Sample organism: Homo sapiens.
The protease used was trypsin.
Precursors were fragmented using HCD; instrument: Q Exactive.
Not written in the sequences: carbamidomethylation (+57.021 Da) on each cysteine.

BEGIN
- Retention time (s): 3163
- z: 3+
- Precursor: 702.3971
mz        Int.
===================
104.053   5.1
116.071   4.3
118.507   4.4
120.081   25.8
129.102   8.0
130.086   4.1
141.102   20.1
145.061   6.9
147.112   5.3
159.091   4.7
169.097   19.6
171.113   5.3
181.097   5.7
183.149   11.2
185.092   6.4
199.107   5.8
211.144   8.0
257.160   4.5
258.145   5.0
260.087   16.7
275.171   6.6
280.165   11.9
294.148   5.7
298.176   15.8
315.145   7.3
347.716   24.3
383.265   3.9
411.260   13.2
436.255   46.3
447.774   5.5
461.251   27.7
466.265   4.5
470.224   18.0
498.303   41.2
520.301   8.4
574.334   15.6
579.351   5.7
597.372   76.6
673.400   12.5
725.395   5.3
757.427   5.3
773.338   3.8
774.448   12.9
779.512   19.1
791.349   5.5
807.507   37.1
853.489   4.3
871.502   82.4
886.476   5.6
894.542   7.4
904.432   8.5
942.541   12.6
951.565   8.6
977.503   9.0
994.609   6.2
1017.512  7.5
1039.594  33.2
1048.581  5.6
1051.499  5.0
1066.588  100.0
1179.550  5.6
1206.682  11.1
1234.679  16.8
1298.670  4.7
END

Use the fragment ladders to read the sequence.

The neutral mass is 2104.169 Da for the 3+ precursor at m/z 702.3971.

The y ions, taken from the C-terminus, build up from water plus a proton (19.018):
y1 147.112: +128.094 = K
y2 275.171: +128.059 = Q
y3 461.251: +186.080 = W
y4 574.334: +113.083 = L/I
y5 673.400: +99.066 = V
y6 774.448: +101.048 = T
y7 871.502: +97.054 = P
y8 942.541: +71.039 = A
y9 1039.594: +97.053 = P
y ion 1298.670: +259.076 = a gap, left open
MH+ minus the last y ion: 806.51 = a gap, left open

The b series is read from the N-terminus and starts from a proton (1.007):
b ion 498.303: +497.296 = a gap, left open
b ion 597.372: +99.069 = V
b ion 807.507: +210.135 = perhaps L/I + P (order unknown)
b ion 894.542: +87.035 = S
b ion 951.565: +57.023 = G
b ion 1066.588: +115.023 = D
b ion 1234.679: +168.091 = perhaps A + P (order unknown)

Partial sequence: [gap 497.296]V[gap 210.135]SGDPAPTVLWQK. Each L may be isoleucine.

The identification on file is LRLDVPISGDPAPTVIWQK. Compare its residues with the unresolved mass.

497.296 Da is LRLD, whose residues add up to 497.296.
210.135 Da is PI, whose residues add up to 210.137.
Calculated mass 2104.168 Da; observed 2104.169 Da.

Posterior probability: 0.99
Assigned peaks:
| m/z | ion |
|---|---|
| 129.102 | y1-H2O |
| 130.086 | y1-NH3 |
| 141.102 | int PA-CO |
| 145.061 | int SG |
| 147.112 | y1 |
| 159.091 | imm W |
| 169.097 | int PA |
| 171.113 | int PT-CO |
| 181.097 | int PT-H2O |
| 183.149 | int PI-CO |
| 199.107 | int PT |
| 211.144 | int PI |
| 257.160 | y2-H2O |
| 258.145 | y2-NH3 |
| 260.087 | int SGD |
| 275.171 | y2 |
| 280.165 | int PIS-H2O |
| 298.176 | int PIS |
| 315.145 | int WQ |
| 347.716 | b6 2+ |
| 411.260 | int PTVI |
| 436.255 | y7 2+ |
| 447.774 | b8 2+ |
| 461.251 | y3 |
| 466.265 | int PAPTV |
| 470.224 | int PISGD |
| 498.303 | b4 |
| 520.301 | y9 2+ |
| 574.334 | y4 |
| 579.351 | int PAPTVI |
| 597.372 | b5 |
| 673.400 | y5 |
| 725.395 | int PTVIWQ |
| 757.427 | y6-NH3 |
| 774.448 | y6 |
| 779.512 | a7 |
| 807.507 | b7 |
| 853.489 | y7-H2O |
| 871.502 | y7 |
| 894.542 | b8 |
| 942.541 | y8 |
| 951.565 | b9 |
| 1039.594 | y9 |
| 1048.581 | b10-H2O |
| 1066.588 | b10 |
| 1206.682 | a12 |
| 1234.679 | b12 |
| 1298.670 | y12 |